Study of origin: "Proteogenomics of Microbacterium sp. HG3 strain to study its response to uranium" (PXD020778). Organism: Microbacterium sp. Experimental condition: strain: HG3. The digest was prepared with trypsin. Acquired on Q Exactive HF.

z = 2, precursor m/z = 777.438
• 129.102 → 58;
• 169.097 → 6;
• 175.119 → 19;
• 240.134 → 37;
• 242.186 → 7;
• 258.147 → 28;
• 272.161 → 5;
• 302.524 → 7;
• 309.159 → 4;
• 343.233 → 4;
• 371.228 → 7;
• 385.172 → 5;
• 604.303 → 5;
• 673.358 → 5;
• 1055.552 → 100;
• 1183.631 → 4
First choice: VSALKPAVDQALADR
Conf.: 90%
Bond coverage: 5 of 14
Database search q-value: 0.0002
Observed mass: 1552.861 Da
Residues whose order the peaks leave open: V1-A3, P6-D9, Q10-D14
Peak annotations:
• 129.102 → 58 [unknown];
• 169.097 → 6 [b2-H2O];
• 175.119 → 19 [y1];
• 240.134 → 37 [b3-H2O];
• 242.186 → 7 [int. LK];
• 258.147 → 28 [b3];
• 272.161 → 5 [int. SAL];
• 302.524 → 7 [unknown];
• 309.159 → 4 [unknown];
• 343.233 → 4 [a4];
• 371.228 → 7 [b4];
• 385.172 → 5 [unknown];
• 604.303 → 5 [unknown];
• 673.358 → 5 [y6];
• 1055.552 → 100 [y10];
• 1183.631 → 4 [y11]